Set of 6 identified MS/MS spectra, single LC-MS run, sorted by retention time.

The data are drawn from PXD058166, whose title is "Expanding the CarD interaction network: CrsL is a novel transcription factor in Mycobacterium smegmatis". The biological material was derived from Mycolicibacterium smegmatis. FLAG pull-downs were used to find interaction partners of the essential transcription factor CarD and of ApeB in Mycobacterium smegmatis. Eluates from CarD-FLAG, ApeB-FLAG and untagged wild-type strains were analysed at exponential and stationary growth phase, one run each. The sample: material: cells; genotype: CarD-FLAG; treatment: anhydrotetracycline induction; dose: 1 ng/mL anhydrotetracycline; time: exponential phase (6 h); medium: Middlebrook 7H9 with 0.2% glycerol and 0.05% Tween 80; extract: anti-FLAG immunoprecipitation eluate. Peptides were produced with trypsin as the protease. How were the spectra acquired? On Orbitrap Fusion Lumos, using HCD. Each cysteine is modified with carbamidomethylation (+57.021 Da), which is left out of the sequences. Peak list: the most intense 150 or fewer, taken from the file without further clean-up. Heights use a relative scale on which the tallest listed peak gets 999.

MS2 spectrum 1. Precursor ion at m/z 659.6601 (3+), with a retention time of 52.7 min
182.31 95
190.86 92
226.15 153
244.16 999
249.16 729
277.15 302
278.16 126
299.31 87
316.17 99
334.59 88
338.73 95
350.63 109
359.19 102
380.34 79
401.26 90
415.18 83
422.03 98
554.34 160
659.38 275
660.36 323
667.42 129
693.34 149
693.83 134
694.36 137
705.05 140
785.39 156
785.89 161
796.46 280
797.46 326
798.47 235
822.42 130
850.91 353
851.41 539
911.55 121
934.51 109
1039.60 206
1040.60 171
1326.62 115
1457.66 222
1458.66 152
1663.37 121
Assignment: YLMALFSSKVDEYADPK
Probability correct: 0.90
Could also be: none
Molecular formula: C91H137N19O28S
Peak labels:
ion	m/z
y2	244.16
y3	359.19
y12(2+)	693.34
y14(2+)	785.39
y15(2+)	850.91
b2	277.15
y2-18	226.15
a2	249.16
internal-LMA	316.17
b2 isotope	278.16
y14(2+) isotope	785.89
y15(2+) isotope	851.41

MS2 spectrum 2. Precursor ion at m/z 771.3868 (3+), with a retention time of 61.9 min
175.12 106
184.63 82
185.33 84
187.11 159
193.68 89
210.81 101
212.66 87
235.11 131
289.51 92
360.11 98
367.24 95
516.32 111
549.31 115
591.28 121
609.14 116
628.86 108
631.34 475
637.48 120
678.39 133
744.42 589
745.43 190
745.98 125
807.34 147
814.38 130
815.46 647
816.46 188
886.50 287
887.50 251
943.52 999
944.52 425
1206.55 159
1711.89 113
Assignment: ASFDETKLAENYGAALDEVLR
Probability correct: 0.90
Could also be: none
Molecular formula: C101H158N26O36
Peak labels:
ion	m/z
y1	175.12
y4	516.32
y5	631.34
y6	744.42
y7	815.46
y8	886.50
y9	943.52
b11	1206.55
internal-SF	235.11
y6 isotope	745.43
y7 isotope	816.46
y8 isotope	887.50
y9 isotope	944.52

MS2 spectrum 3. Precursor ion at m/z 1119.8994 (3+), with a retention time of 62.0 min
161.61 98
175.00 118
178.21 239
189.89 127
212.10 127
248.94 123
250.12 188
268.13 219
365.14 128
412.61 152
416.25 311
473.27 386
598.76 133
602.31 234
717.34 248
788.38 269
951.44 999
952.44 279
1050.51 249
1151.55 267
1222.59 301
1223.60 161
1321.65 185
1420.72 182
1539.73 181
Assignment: VIASAAANAQNNEGLDPSTLVVATVYADEGPTAK
Probability correct: 0.90
Could also be: none
Molecular formula: C144H233N39O53
Peak labels:
ion	m/z
y4	416.25
y5	473.27
y6	602.31
y7	717.34
y8	788.38
y9	951.44
y10	1050.51
y11	1151.55
y12	1222.59
y13	1321.65
y14	1420.72
b16	1539.73
y9 isotope	952.44
y12 isotope	1223.60

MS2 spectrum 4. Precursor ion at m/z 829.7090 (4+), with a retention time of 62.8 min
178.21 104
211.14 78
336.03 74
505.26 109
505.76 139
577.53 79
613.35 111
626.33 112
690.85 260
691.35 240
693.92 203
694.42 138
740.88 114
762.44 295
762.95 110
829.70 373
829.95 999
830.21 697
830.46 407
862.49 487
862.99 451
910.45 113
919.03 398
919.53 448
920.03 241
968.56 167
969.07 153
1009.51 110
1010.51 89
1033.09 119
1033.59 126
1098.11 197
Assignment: QRPQVWDVLEEVIAEHPVLLNRAPTLHR
Probability correct: 0.90
Could also be: none
Molecular formula: C149H239N45O41
Peak labels:
ion	m/z
y12(2+)	693.92
y13(2+)	762.44
y15(2+)	862.49
y16(2+)	919.03
y17(2+)	968.56
y18(2+)	1033.09
b7	910.45
b8	1009.51
b8(2+)	505.26
b10(2+)	626.33
b11(2+)	690.85
precursor(4+)	829.70
b8(2+) isotope	505.76
b11(2+) isotope	691.35
y12(2+) isotope	694.42
y13(2+) isotope	762.95
precursor(4+) isotope	829.95
precursor(4+) 2nd isotope	830.21
precursor(4+) 3rd isotope	830.46
y15(2+) isotope	862.99
y16(2+) isotope	919.53
y16(2+) 2nd isotope	920.03
y17(2+) isotope	969.07
b8 isotope	1010.51
y18(2+) isotope	1033.59

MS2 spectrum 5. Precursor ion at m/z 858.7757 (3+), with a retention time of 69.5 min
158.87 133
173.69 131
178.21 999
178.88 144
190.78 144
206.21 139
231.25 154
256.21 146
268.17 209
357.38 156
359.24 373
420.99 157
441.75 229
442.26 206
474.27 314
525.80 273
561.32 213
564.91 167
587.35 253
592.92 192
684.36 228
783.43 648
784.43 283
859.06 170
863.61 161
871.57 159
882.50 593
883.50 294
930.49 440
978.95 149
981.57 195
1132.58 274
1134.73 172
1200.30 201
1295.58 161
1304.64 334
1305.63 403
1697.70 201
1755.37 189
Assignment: KAGNDVVVVVSAMGDTTDDLLDLAR
Probability correct: 0.90
Could also be: none
Molecular formula: C108H184N30O40S
Peak labels:
ion	m/z
y3	359.24
y4	474.27
y5	587.35
y8	930.49
y10	1132.58
y12	1304.64
b7	684.36
b8	783.43
b9	882.50
b9(2+)	441.75
b10	981.57
b11-18(2+)	525.80
b12-18(2+)	561.32
b9(2+) isotope	442.26
b8 isotope	784.43
b9 isotope	883.50
y12 isotope	1305.63

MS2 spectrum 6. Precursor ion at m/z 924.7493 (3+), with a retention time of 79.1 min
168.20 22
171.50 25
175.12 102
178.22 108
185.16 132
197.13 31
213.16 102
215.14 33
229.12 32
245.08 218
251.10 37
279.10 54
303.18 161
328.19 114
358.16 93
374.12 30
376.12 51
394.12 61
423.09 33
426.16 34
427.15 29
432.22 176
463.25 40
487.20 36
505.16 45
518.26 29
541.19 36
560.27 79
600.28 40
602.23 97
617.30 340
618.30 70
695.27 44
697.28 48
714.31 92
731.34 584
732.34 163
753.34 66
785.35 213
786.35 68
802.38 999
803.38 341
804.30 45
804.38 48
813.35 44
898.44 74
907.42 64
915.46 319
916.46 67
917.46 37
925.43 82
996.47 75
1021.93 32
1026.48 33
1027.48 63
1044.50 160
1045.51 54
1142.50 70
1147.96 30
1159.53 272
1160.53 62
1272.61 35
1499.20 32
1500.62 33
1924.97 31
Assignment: LVDYDFTAAMEDELDEIANGQEQR
Probability correct: 0.99
Could also be: none
Molecular formula: C117H178N30O46S
Peak labels:
ion	m/z
y1	175.12
y2	303.18
y3	432.22
y4	560.27
y5	617.30
y6	731.34
y7	802.38
y8	915.46
y9	1044.50
y10	1159.53
y11	1272.61
b2	213.16
b3	328.19
b6	753.34
b9	996.47
b13	1500.62
y6-17	714.31
y7-17	785.35
y8-17	898.44
y9-17	1027.48
y10-17	1142.50
b8-18	907.42
a2	185.16
internal-LD	229.12
internal-ED	245.08
internal-DY-28	251.10
internal-DY	279.10
internal-DEL	358.16
internal-EDE	374.12
internal-MED	376.12
internal-DYD	394.12
internal-YDF	426.16
internal-EDEL	487.20
internal-MEDE	505.16
internal-DYDF	541.19
y5 isotope	618.30
y6 isotope	732.34
y7-17 isotope	786.35
y7 isotope	803.38
y7 2nd isotope	804.38
y8 isotope	916.46
y8 2nd isotope	917.46
y9 isotope	1045.51
y10 isotope	1160.53